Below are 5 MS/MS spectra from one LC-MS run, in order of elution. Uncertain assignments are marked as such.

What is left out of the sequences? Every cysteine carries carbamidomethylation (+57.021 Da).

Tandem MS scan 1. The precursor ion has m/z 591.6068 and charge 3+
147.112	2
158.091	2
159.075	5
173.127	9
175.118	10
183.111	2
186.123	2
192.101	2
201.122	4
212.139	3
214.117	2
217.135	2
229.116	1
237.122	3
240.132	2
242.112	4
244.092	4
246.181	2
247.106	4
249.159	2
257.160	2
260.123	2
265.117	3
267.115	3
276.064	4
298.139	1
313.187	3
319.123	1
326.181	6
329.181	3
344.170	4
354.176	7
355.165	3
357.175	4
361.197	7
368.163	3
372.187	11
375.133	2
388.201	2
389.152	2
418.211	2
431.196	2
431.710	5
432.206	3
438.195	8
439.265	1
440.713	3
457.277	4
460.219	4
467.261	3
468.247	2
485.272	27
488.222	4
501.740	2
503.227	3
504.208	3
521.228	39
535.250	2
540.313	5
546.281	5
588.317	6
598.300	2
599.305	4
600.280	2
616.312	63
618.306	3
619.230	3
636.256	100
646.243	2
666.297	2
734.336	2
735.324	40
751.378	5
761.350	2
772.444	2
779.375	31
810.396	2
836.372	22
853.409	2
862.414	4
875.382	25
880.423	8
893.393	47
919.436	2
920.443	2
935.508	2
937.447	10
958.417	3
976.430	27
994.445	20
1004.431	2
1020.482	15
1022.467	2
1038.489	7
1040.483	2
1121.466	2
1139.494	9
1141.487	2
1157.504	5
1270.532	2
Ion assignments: y1 +R at 175.118, y2 +W at 361.197, y3 +C at 521.228, y4 +D at 636.256, y5 +V at 735.324, y5^2+ at 368.163, y6 +T at 836.372, y7 +G at 893.393, y8 +T at 994.445, y9 +Y at 1157.504, b2 +KG at 186.123, b3 +A at 257.160, b4 +D at 372.187, b5 +I at 485.272, b6 +M at 616.312, b7 +Y at 779.375, b8 +T at 880.423, b8^2+ at 440.713, b9 +G at 937.447, b10 +T at 1038.489, y1-17 at 158.091, y2-17 at 344.170, y4-17 at 619.230, y7-18 at 875.382, y7-18^2+ at 438.195, y8-18 at 976.430, y9-18 at 1139.494, y10-18 at 1270.532, b3-17 at 240.132, b4-18 at 354.176, b5-18 at 467.261, b5-17 at 468.247, b6-18 at 598.300, b8-18 at 862.414, b8-18^2+ at 431.710, b8-17^2+ at 432.206, b9-18 at 919.436, b9-18^2+ at 460.219, b10-18 at 1020.482, a5 at 457.277, a6 at 588.317, a7 at 751.378, TG internal at 159.075, TV-28 internal at 173.127, TV-18 internal at 183.111, TV internal at 201.122, DI internal at 229.116, YT-28 internal at 237.122, TGT-18 internal at 242.112, GAD internal at 244.092, YT-18 internal at 247.106, TGT internal at 260.123, YT internal at 265.117, DC internal at 276.064, GADI internal at 357.175, VDC internal at 375.133, ADIM internal at 431.196, b9-18 iso1 at 920.443
Best match: KGADIMYTGTVDCWR
P(correct): 99%

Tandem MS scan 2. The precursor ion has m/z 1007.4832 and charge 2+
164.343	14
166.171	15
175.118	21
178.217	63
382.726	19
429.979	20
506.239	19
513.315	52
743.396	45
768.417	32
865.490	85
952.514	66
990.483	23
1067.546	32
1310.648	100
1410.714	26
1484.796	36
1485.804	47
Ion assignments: y1 +R at 175.118, y4 +PLQ at 513.315, y8 at 865.490, y9 +S at 952.514, y10 +D at 1067.546, y12 +GW at 1310.648
Best match: NSTGGTSVGWDSPPASPLQR
P(correct): 90%

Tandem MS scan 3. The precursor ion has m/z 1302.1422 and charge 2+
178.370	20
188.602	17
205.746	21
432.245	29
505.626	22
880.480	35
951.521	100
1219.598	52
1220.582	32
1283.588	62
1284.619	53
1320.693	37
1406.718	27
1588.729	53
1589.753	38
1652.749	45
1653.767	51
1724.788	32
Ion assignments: y4 at 432.245, y11 at 1283.588, y15 at 1652.749, b8 at 880.480, b9 +A at 951.521, b13 at 1320.693, y11-64 at 1219.598, b23-17^2+ at 1220.582
Best match: KPADLQNLAPGTNPPFM[+15.9949]TFDGEVK
P(correct): 60%

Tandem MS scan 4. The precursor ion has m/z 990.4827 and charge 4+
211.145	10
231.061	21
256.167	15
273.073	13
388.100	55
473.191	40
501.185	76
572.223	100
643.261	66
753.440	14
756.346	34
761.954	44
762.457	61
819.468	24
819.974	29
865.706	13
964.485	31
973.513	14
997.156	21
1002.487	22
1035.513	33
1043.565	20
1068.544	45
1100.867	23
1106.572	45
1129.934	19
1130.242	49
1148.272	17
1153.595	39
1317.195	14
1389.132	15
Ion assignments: y14^2+ at 761.954, y15^2+ +D at 819.468, y29^3+ at 1002.487, y30^3+ +V at 1035.513, y31^3+ +V at 1068.544, y34^3+ +AAL at 1153.595, b2 +[+42.0106]-DD at 273.073, b3 +D at 388.100, b4 +I at 501.185, b5 +A at 572.223, b6 +A at 643.261, b7 +L at 756.346, y14-17^2+ at 753.440, a4 at 473.191, DD internal at 231.061, IAA internal at 256.167, y14^2+ iso1 at 762.457, y15^2+ iso1 at 819.974
Best match: [+42.0106]-DDDIAALVVDNGSGMCKAGFAGDDAPRAVFPSIVGRPR
P(correct): 90%

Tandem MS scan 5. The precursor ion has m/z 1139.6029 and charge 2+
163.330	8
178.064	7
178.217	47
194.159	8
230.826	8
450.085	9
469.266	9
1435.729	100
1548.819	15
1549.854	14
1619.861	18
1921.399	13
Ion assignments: y13 at 1435.729, y14 +L at 1548.819, y15 +A at 1619.861
Best match: NGFLNLALPFFGFSEPLAAPR
P(correct): 60%

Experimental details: The sample originates from Homo sapiens. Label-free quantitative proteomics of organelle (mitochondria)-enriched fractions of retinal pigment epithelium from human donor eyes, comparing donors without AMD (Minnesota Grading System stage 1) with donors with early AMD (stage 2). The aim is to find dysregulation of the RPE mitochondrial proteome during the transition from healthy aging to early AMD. Sample conditions: material: retinal pigment epithelium, organelle-enriched fraction; clinical group: no AMD (Minnesota Grading System stage 1). Peptides were generated by digestion with trypsin. What were the spectra measured on? Orbitrap Fusion Lumos.